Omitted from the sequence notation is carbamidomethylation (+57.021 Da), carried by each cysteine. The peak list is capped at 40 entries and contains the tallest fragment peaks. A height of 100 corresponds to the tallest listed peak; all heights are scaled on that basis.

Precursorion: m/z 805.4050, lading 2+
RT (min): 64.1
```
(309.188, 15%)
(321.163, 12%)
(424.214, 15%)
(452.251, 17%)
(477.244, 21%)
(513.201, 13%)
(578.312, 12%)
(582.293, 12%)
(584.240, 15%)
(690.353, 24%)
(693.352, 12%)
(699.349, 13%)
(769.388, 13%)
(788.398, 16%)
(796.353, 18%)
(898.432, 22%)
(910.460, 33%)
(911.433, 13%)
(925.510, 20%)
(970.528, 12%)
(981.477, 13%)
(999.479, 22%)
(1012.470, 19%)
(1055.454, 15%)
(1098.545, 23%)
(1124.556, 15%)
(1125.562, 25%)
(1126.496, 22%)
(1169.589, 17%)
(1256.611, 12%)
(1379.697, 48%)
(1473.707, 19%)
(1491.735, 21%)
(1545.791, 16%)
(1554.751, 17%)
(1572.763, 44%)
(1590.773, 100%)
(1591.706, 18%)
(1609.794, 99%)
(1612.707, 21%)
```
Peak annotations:
- 910.460: y9
- 1491.735: y15-NH3
- 1124.556: y11
- 582.293: y5
Assignment: TGVDIDVGSALYASNK - tentative, 60%

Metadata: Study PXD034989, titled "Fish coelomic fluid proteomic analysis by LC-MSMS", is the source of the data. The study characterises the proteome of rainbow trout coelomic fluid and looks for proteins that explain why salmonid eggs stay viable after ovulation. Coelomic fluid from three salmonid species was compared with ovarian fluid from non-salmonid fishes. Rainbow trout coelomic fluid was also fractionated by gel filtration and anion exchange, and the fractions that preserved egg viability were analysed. The proteins had been digested by trypsin. Acquisition instrument: timsTOF Pro.